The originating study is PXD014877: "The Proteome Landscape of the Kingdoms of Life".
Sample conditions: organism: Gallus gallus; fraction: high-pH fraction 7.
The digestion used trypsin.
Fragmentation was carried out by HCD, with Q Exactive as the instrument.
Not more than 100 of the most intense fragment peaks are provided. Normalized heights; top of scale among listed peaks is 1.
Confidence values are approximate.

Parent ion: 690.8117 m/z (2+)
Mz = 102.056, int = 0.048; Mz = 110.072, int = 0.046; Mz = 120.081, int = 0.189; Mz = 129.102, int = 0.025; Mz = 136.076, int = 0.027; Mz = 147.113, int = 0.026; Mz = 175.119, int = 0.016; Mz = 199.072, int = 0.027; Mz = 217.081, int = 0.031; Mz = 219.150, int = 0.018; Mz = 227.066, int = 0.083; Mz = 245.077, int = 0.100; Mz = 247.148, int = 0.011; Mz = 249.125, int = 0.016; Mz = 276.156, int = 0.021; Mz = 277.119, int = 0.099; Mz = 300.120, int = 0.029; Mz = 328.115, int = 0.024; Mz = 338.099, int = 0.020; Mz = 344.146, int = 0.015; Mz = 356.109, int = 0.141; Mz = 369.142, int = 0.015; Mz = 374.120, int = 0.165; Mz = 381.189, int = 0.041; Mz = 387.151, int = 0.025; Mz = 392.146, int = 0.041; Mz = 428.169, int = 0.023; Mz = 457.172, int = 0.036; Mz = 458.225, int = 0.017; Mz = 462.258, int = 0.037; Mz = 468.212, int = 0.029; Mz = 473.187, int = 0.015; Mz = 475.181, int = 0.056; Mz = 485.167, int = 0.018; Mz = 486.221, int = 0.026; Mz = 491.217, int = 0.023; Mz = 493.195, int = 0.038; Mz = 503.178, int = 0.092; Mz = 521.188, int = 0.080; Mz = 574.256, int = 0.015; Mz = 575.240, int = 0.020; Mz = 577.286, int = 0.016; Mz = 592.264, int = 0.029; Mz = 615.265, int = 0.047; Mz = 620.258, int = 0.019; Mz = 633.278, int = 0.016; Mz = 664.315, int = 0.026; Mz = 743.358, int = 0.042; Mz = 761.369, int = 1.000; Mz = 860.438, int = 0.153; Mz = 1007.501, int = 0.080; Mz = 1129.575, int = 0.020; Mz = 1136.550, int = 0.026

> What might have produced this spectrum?
1. EDEFVPSDSVEK | 99%

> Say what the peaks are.
761.369 -> y7, 120.081 -> imm F, 374.120 -> b3, 860.438 -> y8, 356.109 -> b3-18, 245.077 -> b2, 277.119 -> internal EF, 503.178 -> b4-18, 227.066 -> b2-18, 1007.501 -> y9, 521.188 -> b4, 102.056 -> a1, 615.265 -> internal PSDSVE, 743.358 -> y7-18, 392.146 -> internal DEF, 381.189 -> y7^2, 493.195 -> a4, 462.258 -> y4, 217.081 -> a2, 300.120 -> internal PSD, 592.264 -> a5, 486.221 -> internal PSDSV, 664.315 -> y6, 1136.550 -> y10, 147.113 -> y1, 129.102 -> y1-18, 387.151 -> internal PSDS, 491.217 -> internal DEFV, 276.156 -> y2, 620.258 -> b5, 577.286 -> y5, 249.125 -> internal EF-28

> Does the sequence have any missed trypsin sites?
Zero missed sites.

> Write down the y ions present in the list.
y1, y2, y4, y5, y6, y7, y8, y9 and y10.

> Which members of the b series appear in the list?
b2, b3, b4 and b5.